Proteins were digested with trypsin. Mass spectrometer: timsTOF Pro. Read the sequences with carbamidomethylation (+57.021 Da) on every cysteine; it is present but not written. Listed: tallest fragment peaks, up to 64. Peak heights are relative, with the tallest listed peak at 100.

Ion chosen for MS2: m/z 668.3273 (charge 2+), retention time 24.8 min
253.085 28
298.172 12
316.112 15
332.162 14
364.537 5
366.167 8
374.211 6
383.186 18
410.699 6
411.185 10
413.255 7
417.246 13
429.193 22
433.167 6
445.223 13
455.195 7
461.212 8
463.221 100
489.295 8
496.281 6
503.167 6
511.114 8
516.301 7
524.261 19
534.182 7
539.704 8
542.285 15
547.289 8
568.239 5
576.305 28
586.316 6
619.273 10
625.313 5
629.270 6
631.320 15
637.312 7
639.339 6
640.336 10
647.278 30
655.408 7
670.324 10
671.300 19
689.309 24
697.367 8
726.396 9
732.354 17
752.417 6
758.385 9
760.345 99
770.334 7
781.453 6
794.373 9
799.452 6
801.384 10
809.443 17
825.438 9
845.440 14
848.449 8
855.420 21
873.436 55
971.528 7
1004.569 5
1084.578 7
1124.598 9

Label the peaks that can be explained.
- y2 +SM(+15.99), 253.085
- y3 +I, 366.167
- y4 +P, 463.221
- y5 +L, 576.305
- y7 +M(+15.99)A, 794.373
- b3 +EDA, 316.112
- b4 +I, 429.193
- b5 +I, 542.285
- b6 +M(+15.99), 689.309
- b7 +A, 760.345
- b8 +L, 873.436
- b4-H2O, 411.185
- b5-H2O, 524.261
- b6-CH4SO, 625.313
- b6-H2O, 671.300
- b8-H2O, 855.420
- a7, 732.354
- a8, 845.440
- int(PIS), 298.172
- int(IM(+15.99)A), 332.162
- int(IIM(+15.99)), 374.211

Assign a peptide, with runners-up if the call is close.
EDAIIM(+15.99)ALPISM(+15.99)
Estimated confidence: 0.99
Lower-ranked matches: none found

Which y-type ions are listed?
y2, y3, y4, y5 and y7.

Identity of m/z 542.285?
Peak at m/z 542.285, assigned b5: the first 5 residues (EDAII), charge 1+.

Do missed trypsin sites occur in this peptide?
Missed sites: 0.